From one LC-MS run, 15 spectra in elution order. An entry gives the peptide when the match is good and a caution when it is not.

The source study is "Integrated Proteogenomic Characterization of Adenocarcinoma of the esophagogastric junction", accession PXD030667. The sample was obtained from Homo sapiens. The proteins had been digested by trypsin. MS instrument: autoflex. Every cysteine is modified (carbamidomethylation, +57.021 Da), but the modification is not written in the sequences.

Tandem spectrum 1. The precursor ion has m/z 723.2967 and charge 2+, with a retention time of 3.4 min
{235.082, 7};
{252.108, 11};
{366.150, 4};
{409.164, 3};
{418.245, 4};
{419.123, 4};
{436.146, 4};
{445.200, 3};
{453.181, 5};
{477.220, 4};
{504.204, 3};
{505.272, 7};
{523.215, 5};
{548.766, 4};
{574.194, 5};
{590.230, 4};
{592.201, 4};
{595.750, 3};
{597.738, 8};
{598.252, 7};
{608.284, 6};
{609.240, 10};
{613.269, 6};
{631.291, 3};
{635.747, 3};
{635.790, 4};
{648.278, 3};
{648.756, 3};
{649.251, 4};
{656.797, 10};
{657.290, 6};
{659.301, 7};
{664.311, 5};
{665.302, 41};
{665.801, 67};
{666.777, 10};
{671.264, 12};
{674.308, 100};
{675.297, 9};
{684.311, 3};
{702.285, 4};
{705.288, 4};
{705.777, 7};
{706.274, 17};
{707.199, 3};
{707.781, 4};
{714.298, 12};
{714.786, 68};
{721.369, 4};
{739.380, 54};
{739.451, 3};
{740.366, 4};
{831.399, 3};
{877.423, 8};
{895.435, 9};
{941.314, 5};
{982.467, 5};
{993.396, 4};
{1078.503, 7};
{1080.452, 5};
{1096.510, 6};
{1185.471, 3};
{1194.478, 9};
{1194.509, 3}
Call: NHNSSS(ph)PHSGVSR
Est. probability: 90%
Close rivals: NHNSS(ph)SPHSGVSR, probability 10%
The fragments leave the site open.
Intensity explained: 54% | Order not shown by the fragments: N1-H2, S5-S6, P7-H8, G10-R13
Ions assigned for the leading candidate: parent-H3PO4++ = 674.31, parent-NH3++ = 714.79, y7+ = 739.38, b7-H3PO4+ = 706.27, parent-H2O++ = 714.30, b2+ = 252.11, b6-H3PO4+ = 609.24, y11+ = 1194.48, y9-H3PO4+ = 895.44, y11++ = 597.74, b2-NH3+ = 235.08, y5+ = 505.27, y11-H3PO4+ = 1096.51, y10+ = 1080.45, y10-H3PO4+ = 982.47, b4+ = 453.18, b8+ = 941.31, y7-H2O+ = 721.37, b3+ = 366.15, y9+ = 993.40, y4+ = 418.25, y11-H3PO4++ = 548.77, b6+ = 707.20

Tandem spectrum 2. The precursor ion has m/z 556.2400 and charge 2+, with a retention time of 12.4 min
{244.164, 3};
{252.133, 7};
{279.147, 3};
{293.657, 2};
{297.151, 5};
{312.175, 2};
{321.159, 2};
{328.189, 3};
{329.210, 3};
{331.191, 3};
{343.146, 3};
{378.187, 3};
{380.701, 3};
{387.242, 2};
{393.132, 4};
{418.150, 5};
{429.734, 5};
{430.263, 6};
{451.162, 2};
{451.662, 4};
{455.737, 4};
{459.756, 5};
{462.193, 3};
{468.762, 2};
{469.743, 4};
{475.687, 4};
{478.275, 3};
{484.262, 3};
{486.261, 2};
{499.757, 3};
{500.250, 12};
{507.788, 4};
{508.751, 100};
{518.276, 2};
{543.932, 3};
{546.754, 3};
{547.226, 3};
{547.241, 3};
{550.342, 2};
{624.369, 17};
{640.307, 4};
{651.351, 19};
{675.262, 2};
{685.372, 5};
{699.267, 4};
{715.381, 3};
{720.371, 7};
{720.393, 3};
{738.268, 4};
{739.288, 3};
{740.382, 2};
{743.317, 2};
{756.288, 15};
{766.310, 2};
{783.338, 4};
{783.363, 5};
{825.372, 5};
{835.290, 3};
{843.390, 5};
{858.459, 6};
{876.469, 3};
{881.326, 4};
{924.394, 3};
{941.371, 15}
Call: GLGGAGGGSS(ph)PSK
Est. probability: 60%
Close rivals: GLGGAGGGS(ph)SPSK, probability 20%; GLGGAGGGSSPS(ph)K, probability 10%
The fragments leave the site open.
Ions assigned for the leading candidate: y11+ = 941.37, y8+ = 756.29, y11-H3PO4+ = 843.39, y8-H2O+ = 738.27, y7+ = 699.27, y11-H2O++ = 462.19, parent-H2O++ = 547.24

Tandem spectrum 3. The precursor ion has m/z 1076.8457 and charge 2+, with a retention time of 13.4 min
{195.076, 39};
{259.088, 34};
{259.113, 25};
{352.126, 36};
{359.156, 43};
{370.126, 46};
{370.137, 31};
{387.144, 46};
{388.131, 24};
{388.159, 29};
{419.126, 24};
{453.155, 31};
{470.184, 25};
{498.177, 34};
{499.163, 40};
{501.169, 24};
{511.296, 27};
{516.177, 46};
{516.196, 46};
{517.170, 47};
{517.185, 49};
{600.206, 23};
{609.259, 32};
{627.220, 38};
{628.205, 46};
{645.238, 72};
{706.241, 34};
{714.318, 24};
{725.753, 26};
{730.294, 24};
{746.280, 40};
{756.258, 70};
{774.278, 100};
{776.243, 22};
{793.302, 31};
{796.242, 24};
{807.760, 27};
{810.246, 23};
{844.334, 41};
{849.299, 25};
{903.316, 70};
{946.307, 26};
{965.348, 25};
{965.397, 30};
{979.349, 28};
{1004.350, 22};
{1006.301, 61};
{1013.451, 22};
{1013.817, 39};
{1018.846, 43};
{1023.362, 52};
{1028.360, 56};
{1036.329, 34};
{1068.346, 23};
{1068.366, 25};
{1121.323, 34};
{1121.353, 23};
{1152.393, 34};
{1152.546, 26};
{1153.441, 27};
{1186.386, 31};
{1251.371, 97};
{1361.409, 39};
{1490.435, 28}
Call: GAEEEEEEEDDDS(ph)GEEM(ox)K
Est. probability: 99%
Intensity explained: 41% | Order not shown by the fragments: G1-E4, G14-K18
Ions assigned: b7+ = 774.28, b6+ = 645.24, b8+ = 903.32, b7-H2O+ = 756.26, y8+ = 1006.30, y9-H3PO4+ = 1023.36, b4+ = 387.14, b5+ = 516.20, a4+ = 359.16, a7+ = 746.28, y11-H2O+ = 1361.41, b6-H2O+ = 627.22, b5-H2O+ = 498.18, y9+ = 1121.32, y10-H3PO4+ = 1152.39, y5+ = 609.26, y7-H3PO4+ = 793.30, y12-H2O+ = 1490.44, internal EEE = 388.13, y13-H2O++ = 810.25, parent-NH3++ = 1068.35, y6+ = 776.24

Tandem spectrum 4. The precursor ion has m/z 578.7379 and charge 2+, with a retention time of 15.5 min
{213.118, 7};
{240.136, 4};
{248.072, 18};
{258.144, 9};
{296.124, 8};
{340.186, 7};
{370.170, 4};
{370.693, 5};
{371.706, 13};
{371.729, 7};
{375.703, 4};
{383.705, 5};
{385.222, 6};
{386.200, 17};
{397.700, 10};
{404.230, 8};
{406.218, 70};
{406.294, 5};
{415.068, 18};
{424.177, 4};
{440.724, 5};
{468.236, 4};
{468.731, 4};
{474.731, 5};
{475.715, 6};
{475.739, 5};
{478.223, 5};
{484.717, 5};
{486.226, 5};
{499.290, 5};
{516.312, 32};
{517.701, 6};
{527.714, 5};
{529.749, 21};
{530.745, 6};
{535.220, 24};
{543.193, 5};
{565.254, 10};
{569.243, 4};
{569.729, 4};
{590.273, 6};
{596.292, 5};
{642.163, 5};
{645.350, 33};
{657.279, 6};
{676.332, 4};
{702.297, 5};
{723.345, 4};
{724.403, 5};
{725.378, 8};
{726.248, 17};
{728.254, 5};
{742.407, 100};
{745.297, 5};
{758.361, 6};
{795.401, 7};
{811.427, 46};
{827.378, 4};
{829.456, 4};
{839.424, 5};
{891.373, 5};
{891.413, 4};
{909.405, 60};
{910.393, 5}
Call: SCS(ph)PELQQK
Est. probability: 99%
Intensity explained: 66% | Order not shown by the fragments: L6-K9
Ions assigned: y6+ = 742.41, y7-H3PO4++ = 406.22, y7+ = 909.41, y7-H3PO4+ = 811.43, y5+ = 645.35, y4+ = 516.31, y8++ = 535.22, parent-H3PO4++ = 529.75, b3+ = 415.07, b2+ = 248.07, y3-NH3+ = 386.20, y6++ = 371.71, y2-NH3+ = 258.14, y6-NH3+ = 725.38, internal PEL = 340.19, y4-NH3+ = 499.29, y6-H2O+ = 724.40, y8-H3PO4++ = 486.23, parent-H2O++ = 569.73

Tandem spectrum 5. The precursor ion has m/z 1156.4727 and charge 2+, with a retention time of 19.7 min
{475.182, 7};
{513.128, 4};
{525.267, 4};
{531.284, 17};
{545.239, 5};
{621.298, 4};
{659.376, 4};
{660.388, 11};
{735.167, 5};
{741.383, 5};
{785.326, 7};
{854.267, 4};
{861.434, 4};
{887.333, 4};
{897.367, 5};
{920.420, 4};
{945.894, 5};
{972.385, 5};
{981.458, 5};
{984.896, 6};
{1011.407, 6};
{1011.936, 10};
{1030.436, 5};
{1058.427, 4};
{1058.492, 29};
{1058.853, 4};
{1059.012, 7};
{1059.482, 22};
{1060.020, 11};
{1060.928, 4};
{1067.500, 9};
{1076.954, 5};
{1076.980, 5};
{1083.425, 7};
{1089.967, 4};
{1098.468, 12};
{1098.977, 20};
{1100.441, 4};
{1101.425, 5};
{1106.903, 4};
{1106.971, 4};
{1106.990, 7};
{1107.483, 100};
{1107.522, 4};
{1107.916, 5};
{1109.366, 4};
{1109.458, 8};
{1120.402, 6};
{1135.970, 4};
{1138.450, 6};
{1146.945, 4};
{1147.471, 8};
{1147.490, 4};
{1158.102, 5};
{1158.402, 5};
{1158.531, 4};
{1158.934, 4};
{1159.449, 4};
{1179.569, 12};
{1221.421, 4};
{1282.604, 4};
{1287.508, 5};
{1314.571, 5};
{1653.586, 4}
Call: RDS(ph)S(ph)ESQLASTESDKPTTGR
Est. probability: 25%
Close rivals: RDSS(ph)ESQLAS(ph)TESDKPTTGR, probability 15%; RDSSES(ph)QLAS(ph)TESDKPTTGR, probability 15%; RDS(ph)SESQLAS(ph)TESDKPTTGR, probability 15%
The fragments leave the site open.
Ions assigned for the leading candidate: parent-H3PO4++ = 1107.48, y5+ = 531.28, b5+ = 735.17, y8+ = 861.43, y6+ = 659.38

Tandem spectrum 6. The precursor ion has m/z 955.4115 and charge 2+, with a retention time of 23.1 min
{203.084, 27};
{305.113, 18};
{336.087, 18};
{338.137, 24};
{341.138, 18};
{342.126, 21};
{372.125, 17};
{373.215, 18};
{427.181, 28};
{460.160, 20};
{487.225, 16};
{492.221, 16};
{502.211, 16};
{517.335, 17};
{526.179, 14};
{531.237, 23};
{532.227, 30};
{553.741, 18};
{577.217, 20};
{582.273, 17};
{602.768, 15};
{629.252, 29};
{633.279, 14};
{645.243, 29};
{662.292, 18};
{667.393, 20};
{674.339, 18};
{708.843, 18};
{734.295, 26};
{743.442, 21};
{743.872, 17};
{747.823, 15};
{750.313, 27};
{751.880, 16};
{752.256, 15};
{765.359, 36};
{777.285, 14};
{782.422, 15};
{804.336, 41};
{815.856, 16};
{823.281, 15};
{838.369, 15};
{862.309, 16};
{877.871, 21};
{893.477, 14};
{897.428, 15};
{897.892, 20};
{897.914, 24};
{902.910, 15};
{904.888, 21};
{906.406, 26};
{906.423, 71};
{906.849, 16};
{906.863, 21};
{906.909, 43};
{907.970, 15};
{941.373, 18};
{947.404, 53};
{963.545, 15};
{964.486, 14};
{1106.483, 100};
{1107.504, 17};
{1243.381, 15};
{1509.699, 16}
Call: NSTDLDSAPEDPTS(ph)PKR
Est. probability: 80%
Close rivals: NSTDLDSAPEDPT(ph)SPKR, probability 10%
The fragments leave the site open.
Ions assigned for the leading candidate: y9+ = 1106.48, parent-H3PO4++ = 906.42, b8+ = 804.34, y6+ = 765.36, b5+ = 531.24, internal PED = 342.13, y6-H3PO4+ = 667.39, y9++ = 553.74, y14-H3PO4+ = 1509.70, y7-H3PO4+ = 782.42

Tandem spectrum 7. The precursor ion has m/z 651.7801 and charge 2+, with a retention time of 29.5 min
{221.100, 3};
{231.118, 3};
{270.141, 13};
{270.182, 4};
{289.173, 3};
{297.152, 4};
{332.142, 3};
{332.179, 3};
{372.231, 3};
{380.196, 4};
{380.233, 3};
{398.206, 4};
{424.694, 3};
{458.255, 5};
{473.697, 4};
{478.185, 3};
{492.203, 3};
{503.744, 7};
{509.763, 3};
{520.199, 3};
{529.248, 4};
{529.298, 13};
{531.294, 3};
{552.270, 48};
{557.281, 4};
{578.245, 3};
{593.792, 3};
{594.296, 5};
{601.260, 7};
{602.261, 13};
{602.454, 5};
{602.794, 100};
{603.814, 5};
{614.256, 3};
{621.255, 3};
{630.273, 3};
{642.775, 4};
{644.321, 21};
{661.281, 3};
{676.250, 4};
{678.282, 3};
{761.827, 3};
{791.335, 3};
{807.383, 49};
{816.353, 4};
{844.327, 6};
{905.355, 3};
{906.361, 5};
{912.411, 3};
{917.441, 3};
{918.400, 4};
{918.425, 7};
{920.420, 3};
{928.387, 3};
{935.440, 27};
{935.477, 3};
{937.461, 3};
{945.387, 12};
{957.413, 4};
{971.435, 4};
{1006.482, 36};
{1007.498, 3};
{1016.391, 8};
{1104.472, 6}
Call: TPAQYDAS(ph)ELK
Est. probability: 99%
Intensity explained: 69% | Order not shown by the fragments: Y5-K11
Ions assigned: parent-H3PO4++ = 602.79, y7-H3PO4+ = 807.38, y10-H3PO4++ = 552.27, y9-H3PO4+ = 1006.48, y8-H3PO4+ = 935.44, y6-H3PO4+ = 644.32, b3+ = 270.14, y5-H3PO4+ = 529.30, b9-H3PO4+ = 945.39, y8-NH3+ = 1016.39, y10++ = 601.26, y9-H3PO4++ = 503.74, y9+ = 1104.47, y4-H3PO4+ = 458.26, b4-H2O+ = 380.20, b8-H3PO4+ = 816.35, parent-H2O++ = 642.78, b4+ = 398.21, y7+ = 905.36

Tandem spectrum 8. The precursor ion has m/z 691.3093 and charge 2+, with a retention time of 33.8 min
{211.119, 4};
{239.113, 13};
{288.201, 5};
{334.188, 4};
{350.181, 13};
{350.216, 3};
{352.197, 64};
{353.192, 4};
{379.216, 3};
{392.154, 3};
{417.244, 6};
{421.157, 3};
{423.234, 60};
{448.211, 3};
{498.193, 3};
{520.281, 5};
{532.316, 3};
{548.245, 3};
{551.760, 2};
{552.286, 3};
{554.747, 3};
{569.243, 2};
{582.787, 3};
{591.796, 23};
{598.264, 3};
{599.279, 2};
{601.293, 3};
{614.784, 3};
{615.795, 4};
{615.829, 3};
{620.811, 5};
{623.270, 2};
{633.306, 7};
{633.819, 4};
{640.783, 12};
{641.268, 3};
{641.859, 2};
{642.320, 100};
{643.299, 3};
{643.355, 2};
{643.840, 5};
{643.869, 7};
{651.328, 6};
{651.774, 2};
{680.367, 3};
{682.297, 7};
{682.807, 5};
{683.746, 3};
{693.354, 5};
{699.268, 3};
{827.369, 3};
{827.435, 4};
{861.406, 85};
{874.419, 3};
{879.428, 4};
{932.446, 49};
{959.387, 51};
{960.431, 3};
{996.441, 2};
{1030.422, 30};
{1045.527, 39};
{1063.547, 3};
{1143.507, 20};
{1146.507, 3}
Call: THLAPYS(ph)DELR
Est. probability: 99%
Intensity explained: 79% | Order not shown by the fragments: S7-D8, L10-R11
Ions assigned: parent-H3PO4++ = 642.32, y7-H3PO4+ = 861.41, b3+ = 352.20, b4+ = 423.23, y7+ = 959.39, y8-H3PO4+ = 932.45, y9-H3PO4+ = 1045.53, y8+ = 1030.42, y10-H3PO4++ = 591.80, y9+ = 1143.51, b2+ = 239.11, y10++ = 640.78, parent-H2O++ = 682.30, y3+ = 417.24, b5+ = 520.28, y2+ = 288.20, a2+ = 211.12, b3-H2O+ = 334.19, y5-H3PO4+ = 601.29, y5+ = 699.27, b9-H3PO4+ = 996.44

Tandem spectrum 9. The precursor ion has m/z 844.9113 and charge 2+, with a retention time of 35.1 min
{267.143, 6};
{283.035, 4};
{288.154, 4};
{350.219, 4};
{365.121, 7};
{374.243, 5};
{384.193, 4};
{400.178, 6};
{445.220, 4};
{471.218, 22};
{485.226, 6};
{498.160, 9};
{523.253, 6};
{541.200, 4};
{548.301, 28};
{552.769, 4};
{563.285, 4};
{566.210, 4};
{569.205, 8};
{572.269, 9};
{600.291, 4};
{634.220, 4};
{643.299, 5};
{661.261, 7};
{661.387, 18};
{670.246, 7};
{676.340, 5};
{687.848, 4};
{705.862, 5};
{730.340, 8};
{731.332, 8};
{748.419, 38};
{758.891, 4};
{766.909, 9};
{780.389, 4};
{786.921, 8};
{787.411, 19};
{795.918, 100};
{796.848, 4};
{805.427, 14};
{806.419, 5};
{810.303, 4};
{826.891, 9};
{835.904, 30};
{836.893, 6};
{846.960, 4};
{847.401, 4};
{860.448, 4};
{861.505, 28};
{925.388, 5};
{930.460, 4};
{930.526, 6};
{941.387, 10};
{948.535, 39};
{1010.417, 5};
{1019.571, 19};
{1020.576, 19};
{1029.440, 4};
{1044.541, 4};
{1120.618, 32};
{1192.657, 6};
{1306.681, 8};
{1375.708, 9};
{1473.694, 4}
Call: SKS(ph)DATASISLSSNLK
Est. probability: 90%
Close rivals: S(ph)KSDATASISLSSNLK, probability 10%
The fragments leave the site open.
Intensity explained: 70% | Order not shown by the fragments: S1-K2, N14-K16
Ions assigned for the leading candidate: parent-H3PO4++ = 795.92, y9+ = 948.54, y7+ = 748.42, y11+ = 1120.62, parent-H2O++ = 835.90, y5+ = 548.30, y8+ = 861.51, b5-H3PO4+ = 471.22, y10+ = 1019.57, y10+ iso1 = 1020.58, y6+ = 661.39, b9+ = 941.39, b4+ = 498.16, y14-H3PO4+ = 1375.71, b6-H3PO4+ = 572.27, y13+ = 1306.68, b8-H3PO4+ = 730.34, b6+ = 670.25, b3-H2O+ = 365.12, b4-H3PO4+ = 400.18, y9-H2O+ = 930.53, b7-H3PO4+ = 643.30, y3+ = 374.24, b10-H2O+ = 1010.42, internal SIS = 288.15, b8-H2O+ = 810.30, y14+ = 1473.69, b10-H3PO4+ = 930.46

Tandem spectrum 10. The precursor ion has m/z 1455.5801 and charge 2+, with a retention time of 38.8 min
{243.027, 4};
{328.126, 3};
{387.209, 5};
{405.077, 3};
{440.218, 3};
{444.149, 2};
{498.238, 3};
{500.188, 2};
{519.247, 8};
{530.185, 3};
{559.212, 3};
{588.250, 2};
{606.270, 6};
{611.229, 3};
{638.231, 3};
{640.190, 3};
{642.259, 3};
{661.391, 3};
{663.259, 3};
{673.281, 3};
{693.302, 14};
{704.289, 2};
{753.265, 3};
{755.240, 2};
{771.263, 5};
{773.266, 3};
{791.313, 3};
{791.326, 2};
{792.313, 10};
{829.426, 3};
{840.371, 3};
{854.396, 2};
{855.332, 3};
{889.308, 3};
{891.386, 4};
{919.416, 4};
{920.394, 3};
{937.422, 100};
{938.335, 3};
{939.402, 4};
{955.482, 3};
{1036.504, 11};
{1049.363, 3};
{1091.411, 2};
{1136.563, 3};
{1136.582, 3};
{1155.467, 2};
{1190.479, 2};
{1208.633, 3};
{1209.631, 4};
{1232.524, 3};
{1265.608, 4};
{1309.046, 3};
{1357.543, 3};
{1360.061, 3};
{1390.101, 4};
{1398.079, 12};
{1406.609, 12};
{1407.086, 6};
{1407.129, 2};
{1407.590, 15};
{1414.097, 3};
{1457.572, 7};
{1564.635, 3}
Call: RSS(ph)TSGDTEEEEEEEVVPFSSDEQK
Est. probability: 25%
Close rivals: RS(ph)STSGDTEEEEEEEVVPFSSDEQK, probability 25%; RSSTS(ph)GDTEEEEEEEVVPFSSDEQK, probability 20%; RSST(ph)SGDTEEEEEEEVVPFSSDEQK, probability 15%
The fragments leave the site open.
Ions assigned for the leading candidate: y8+ = 937.42, y6+ = 693.30, y5+ = 606.27, b7+ = 771.26, y8-H2O+ = 919.42, internal PFSSDE = 663.26, y7+ = 840.37, b7-H3PO4+ = 673.28, y8-NH3+ = 920.39, b6-H2O+ = 638.23

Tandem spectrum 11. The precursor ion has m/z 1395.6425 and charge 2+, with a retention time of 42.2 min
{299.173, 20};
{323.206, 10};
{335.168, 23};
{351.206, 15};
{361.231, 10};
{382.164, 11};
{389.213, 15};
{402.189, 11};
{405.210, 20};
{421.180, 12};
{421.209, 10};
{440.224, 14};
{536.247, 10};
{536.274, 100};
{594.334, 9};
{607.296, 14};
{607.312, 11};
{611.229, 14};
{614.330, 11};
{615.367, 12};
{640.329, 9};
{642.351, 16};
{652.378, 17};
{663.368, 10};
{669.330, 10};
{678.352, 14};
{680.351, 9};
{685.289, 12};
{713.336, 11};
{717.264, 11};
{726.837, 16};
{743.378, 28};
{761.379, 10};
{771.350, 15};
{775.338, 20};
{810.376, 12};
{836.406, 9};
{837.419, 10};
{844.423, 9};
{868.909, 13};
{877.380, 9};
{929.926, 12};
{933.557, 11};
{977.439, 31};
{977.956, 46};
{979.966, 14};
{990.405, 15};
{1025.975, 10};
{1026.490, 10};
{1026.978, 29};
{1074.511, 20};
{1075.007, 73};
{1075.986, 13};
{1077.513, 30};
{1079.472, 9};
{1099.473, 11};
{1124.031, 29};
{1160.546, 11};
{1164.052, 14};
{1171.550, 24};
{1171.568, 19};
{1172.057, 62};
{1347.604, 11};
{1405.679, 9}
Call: AS(ph)PLPPPPPPPGAEPACPGSSAAAPEYK
Est. probability: 90%
Intensity explained: 25% | Order not shown by the fragments: A1-L4, P9-C17, P18-S20, S21-A22, P25-K28
Ions assigned: y4+ = 536.27, y20++ = 977.44, y11+ = 1077.51, y22++ = 1074.51, y24++ = 1171.57, b7-H3PO4+ = 642.35, b4-H3PO4+ = 351.21, y6+ = 678.35, y5+ = 607.31, y21++ = 1025.98, y3-H2O+ = 421.21, y8+ = 836.41

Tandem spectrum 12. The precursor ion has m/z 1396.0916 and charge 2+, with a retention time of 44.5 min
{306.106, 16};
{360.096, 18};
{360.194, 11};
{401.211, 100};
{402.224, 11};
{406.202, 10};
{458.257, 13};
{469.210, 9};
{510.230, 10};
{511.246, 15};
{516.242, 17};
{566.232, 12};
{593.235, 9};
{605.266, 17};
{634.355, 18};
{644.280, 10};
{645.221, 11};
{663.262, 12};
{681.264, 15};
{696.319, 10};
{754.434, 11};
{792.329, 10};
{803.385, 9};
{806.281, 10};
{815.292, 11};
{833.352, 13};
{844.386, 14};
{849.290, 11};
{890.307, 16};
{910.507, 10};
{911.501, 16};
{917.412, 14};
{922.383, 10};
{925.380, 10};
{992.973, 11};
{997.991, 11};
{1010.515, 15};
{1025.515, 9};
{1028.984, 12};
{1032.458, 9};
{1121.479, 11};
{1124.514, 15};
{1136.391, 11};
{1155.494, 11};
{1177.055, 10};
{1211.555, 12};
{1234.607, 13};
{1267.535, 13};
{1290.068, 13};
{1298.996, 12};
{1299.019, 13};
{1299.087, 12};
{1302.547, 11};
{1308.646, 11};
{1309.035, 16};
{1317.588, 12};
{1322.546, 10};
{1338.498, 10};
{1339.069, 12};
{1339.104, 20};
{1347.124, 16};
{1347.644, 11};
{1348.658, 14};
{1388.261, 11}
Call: GPLSEETEASDSVDGGHDS(ph)VILDPER
Est. probability: 75%
Ions assigned: y3+ = 401.21, y4+ = 516.24, parent-H3PO4++ = 1347.12, b25++ = 1309.04, y11+ = 1317.59, b13+ = 1302.55, y8-H3PO4+ = 910.51, b7-H2O+ = 696.32, y9-H3PO4+ = 1025.52

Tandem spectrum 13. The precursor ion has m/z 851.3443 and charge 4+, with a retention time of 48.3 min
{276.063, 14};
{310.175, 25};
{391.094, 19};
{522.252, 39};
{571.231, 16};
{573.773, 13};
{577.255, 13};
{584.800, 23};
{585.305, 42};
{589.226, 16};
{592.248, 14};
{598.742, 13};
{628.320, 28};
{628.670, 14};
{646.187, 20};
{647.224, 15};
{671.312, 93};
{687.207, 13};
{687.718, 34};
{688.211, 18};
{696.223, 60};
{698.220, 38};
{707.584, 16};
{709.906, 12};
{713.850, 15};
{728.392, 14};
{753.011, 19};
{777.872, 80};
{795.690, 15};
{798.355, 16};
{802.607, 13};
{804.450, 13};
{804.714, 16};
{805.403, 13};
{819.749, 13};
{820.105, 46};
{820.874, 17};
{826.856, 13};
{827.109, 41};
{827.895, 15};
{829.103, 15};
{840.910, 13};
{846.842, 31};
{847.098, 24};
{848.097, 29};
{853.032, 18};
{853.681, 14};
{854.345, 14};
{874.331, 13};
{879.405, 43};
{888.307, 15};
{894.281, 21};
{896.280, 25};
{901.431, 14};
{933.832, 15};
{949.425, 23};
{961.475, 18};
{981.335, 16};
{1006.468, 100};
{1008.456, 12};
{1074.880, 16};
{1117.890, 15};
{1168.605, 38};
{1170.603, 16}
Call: CDDS(ph)PRT(ph)PSNTPSAEADWSPGLELHPDYK
Est. probability: 70%
Close rivals: CDDS(ph)PRTPS(ph)NTPSAEADWSPGLELHPDYK, probability 5%
The fragments leave the site open.
Ions assigned for the leading candidate: y18++ = 1006.47, y18+++ = 671.31, b11++ = 696.22, parent-H3PO4++++ iso1 = 827.11, y4+ = 522.25, y10+ = 1168.61, b11-NH3++ = 687.72, parent-H2O++++ = 846.84, y11++ = 628.32, y2+ = 310.18, parent-NH3++++ = 847.10, y10++ = 584.80, y17-NH3++ = 949.43, b7-H3PO4+ = 894.28, b3+ = 391.09, b17++ = 981.34, b11-H3PO4++ = 647.22, b15++ = 888.31, b19++ = 1117.89, y7+ = 901.43, b2+ = 276.06, b11-H2O++ = 687.21, parent-H3PO4++++ = 826.86

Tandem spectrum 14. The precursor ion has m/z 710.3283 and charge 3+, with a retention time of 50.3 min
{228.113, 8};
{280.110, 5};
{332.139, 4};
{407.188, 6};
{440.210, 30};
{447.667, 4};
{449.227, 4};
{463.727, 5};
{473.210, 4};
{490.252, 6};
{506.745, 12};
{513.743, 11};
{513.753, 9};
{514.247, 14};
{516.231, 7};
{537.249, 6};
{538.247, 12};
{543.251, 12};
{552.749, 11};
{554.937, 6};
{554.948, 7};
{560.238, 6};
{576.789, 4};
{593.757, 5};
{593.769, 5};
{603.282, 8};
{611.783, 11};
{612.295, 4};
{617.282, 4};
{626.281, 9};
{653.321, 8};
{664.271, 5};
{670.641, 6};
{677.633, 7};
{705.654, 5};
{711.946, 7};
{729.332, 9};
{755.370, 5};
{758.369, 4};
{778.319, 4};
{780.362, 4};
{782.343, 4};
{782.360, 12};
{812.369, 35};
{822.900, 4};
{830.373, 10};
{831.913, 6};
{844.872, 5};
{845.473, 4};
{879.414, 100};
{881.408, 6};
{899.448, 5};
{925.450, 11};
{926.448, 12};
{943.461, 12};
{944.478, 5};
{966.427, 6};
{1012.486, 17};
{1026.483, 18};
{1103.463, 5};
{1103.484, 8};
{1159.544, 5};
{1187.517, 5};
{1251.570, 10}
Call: ITHS(ph)PLTICFPEYTGANK
Est. probability: 85%
Close rivals: IT(ph)HSPLTICFPEYTGANK, probability 5%
The fragments leave the site open.
Intensity explained: 50% | Order not shown by the fragments: I1-L6, T14-K18
Ions assigned for the leading candidate: y8+ = 879.41, b7-H2O+ = 812.37, y8++ = 440.21, y9+ = 1026.48, y7+ = 782.36, b8+ = 943.46, b9-H2O++ = 543.25, b8-H2O+ iso1 = 926.45, b8-H2O+ = 925.45, b7+ = 830.37, b6+ = 729.33, y9++ = 513.75, b9+ = 1103.48, y6+ = 653.32, y5+ = 490.25, y10++ = 593.77, b10-H3PO4++ = 576.79, b8-H3PO4+ = 845.47

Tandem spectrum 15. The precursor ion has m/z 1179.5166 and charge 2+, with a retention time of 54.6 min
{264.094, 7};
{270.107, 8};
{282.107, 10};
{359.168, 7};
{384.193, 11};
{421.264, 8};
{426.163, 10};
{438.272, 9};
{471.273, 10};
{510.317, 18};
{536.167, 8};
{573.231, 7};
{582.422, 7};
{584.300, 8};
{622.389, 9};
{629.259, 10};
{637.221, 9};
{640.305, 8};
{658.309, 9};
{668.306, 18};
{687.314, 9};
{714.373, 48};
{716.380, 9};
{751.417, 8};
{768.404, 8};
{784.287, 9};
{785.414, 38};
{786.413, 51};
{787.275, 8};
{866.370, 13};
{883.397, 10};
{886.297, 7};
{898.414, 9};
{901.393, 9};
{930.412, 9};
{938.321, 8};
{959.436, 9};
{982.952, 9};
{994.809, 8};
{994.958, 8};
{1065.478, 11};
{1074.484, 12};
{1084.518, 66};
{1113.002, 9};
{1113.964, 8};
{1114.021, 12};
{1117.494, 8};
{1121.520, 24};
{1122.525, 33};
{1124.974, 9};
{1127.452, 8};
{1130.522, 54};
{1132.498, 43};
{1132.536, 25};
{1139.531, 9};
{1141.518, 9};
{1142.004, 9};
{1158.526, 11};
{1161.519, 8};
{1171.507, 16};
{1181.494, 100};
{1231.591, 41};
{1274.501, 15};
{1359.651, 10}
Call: LPDGSS(ph)FTNQFPSDAPLEEAR
Est. probability: 50%
Close rivals: LPDGS(ph)SFTNQFPSDAPLEEAR, probability 40%
The fragments leave the site open.
Ions assigned for the leading candidate: y10+ = 1084.52, parent-H3PO4++ = 1130.52, y6+ = 714.37, y11+ = 1231.59, y7+ = 785.41, b11+ = 1274.50, y12+ = 1359.65, b7+ = 784.29, b6+ = 637.22, b9-H3PO4+ = 901.39, b10+ = 1127.45, y20-H2O++ = 1113.96, internal PDG = 270.11